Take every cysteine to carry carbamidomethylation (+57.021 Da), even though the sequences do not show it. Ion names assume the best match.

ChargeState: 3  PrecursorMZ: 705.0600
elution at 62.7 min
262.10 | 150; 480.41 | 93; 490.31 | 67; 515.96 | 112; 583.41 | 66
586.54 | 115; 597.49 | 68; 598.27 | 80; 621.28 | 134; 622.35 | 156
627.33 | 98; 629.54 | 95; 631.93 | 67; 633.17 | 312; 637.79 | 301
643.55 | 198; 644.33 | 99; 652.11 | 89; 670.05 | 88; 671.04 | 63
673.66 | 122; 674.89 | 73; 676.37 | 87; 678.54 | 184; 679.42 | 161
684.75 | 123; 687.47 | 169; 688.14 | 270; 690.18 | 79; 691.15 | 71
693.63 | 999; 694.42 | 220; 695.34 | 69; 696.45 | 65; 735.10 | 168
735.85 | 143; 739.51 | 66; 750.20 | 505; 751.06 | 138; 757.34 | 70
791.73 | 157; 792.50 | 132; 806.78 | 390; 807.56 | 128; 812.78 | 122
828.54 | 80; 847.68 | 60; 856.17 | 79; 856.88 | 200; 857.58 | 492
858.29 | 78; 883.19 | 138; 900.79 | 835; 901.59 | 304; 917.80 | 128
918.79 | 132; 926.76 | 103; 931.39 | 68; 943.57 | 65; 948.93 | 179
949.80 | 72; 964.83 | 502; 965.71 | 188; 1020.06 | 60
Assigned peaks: y12^2+ = 693.63 | y16^2+ = 900.79 | y13^2+ = 750.20 | y17^2+ = 964.83 | y14^2+ = 806.78 | y15^2+ = 856.88 | y17^3+ = 643.55 | y2 = 262.10 | b15^2+ = 812.78 | y9^2+ = 515.96 | b17^2+ = 926.76 | y11^2+ = 629.54 | y8^2+ = 480.41 | b6-NH3 = 598.27 | a8 = 828.54 | y4 = 490.31
Putative peptide: ANQSTLIQQVAAREILDSR
ID confidence: high, 99%
Formula: C88H153N29O31
Mass error: +13.9 ppm
Bond coverage: 11 of 18
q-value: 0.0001
Precursor neutral mass: 2112.158 Da
Residues the ladder does not order: A1-N2, Q9-V10, A12-I15, L16-D17, S18-R19

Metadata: Sample details: organism: Azotobacter chroococcum; strain: NCIMB 8003; material: cells. For digestion, trypsin was used. The mass spectrometer used was Orbitrap Fusion, with CID as the fragmentation method. Low-resolution MS/MS; allow 0.5 m/z on fragment masses.